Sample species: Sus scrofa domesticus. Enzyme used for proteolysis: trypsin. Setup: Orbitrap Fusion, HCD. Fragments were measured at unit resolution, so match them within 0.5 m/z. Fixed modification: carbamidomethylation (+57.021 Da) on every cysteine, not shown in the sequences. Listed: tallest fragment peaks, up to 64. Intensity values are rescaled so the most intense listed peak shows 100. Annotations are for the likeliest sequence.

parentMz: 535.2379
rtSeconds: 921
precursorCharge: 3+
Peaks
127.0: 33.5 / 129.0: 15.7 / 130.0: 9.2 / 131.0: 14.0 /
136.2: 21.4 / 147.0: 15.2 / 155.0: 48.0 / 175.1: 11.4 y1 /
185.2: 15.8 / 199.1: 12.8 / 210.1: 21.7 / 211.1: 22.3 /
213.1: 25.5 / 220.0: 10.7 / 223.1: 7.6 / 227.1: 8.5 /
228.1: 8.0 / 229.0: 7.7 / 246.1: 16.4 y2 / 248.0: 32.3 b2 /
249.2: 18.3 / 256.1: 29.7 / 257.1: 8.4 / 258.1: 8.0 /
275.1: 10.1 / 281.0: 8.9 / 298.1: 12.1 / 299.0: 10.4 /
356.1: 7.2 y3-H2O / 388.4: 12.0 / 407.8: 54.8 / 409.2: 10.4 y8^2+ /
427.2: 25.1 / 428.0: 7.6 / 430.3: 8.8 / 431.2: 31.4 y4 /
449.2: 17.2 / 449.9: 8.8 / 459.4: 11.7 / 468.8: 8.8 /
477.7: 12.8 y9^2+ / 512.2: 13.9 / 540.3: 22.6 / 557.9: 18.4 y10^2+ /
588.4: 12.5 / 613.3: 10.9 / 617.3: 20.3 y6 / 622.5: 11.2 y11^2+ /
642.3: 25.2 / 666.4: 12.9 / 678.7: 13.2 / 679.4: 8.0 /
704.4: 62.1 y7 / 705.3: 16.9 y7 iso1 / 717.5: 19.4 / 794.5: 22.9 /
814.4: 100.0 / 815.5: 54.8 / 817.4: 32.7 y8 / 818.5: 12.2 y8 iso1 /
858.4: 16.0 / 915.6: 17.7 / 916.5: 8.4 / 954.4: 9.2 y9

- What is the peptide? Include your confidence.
  SCIECHLSADGQAR, 0.99

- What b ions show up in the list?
  b2.

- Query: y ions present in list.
  y1, y2, y4, y6, y7, y8, y9, y10 and y11.